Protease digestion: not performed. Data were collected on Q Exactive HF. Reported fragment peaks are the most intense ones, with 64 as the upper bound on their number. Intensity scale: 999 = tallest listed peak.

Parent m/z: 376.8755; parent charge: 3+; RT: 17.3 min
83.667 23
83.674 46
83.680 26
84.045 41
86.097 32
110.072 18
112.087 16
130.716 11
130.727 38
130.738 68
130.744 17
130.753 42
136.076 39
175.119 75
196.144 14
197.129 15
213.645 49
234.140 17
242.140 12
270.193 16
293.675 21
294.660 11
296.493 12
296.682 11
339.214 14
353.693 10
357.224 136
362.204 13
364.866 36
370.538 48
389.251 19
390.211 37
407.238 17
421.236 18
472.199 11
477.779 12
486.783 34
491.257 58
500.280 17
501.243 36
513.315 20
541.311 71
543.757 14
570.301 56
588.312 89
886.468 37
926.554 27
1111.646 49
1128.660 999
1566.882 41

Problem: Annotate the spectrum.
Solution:
  175.119 y1
  390.211 y3
  491.257 y4
  588.312 y5
  294.660 y5^2
  270.193 b2
  357.224 b3
  541.311 b5
  570.301 y5-18
  339.214 b3-18
  513.315 a5
  84.045 imm Q-17
  86.097 imm L/I
  112.087 imm R-17

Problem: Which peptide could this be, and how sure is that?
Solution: RLSPSPTSQR (prob. 99%)

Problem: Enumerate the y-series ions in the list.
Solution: y1, y3, y4 and y5.